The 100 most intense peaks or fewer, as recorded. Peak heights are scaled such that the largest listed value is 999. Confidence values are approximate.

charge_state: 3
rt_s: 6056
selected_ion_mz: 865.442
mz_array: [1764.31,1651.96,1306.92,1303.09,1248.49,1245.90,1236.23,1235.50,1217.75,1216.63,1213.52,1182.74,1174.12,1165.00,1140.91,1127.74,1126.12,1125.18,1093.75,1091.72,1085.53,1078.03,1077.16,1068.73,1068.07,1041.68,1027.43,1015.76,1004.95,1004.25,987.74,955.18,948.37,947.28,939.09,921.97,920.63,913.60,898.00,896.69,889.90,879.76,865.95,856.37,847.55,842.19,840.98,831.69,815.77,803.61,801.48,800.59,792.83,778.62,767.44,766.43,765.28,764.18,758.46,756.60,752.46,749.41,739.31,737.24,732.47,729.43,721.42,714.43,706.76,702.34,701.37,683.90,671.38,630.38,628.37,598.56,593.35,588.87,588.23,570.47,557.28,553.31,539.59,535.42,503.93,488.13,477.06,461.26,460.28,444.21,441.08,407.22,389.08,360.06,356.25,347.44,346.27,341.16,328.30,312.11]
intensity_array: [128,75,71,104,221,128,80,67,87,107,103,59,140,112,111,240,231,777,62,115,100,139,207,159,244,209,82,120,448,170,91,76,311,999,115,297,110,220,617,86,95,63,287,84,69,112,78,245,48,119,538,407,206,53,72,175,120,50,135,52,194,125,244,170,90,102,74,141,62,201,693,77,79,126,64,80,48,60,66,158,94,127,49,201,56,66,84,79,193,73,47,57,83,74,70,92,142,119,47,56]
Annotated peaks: 328.30 = y3-H2O, 346.27 = y3, 356.25 = b3-NH3, 460.28 = y4, 461.26 = y4 13C, 588.23 = y5, 701.37 = y6, 702.34 = y6 13C, 714.43 = b6-H2O, 732.47 = b6, 800.59 = y7, 803.61 = b7, 896.69 = y15²⁺, 898.00 = b15²⁺, 913.60 = y8, 947.28 = b16²⁺, 1004.25 = b17²⁺, 1068.07 = b18²⁺, 1125.18 = b19²⁺
Proposed peptide: KN[Deamidated]EIM[Oxidation]VAPDKDYFLIVIQNPTE
Conf.: high
Modifications: deamidation on N2 and oxidation on M5
Chemical formula: C117H184N26O38S
Theoretical neutral mass: 2593.2986 Da
Intensity explained: 35%
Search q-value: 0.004
Source protein: Dynein light chain roadblock-type 1 (DYNLRB1, Q9NP97)
Position in protein: 75-96
Protein's organism: Homo sapiens
Order not fixed by the main ion series: K1-V6, P8-L14, P20-E22

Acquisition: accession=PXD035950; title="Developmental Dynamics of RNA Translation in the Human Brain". The biological source of the sample is Homo sapiens. Sample details: material: cerebral cortex; time: prenatal. Digestion enzyme: trypsin. The measurements used LTQ Orbitrap Velos as the mass spectrometer and CID for fragmentation. Low-resolution MS/MS; allow 0.5 m/z on fragment masses.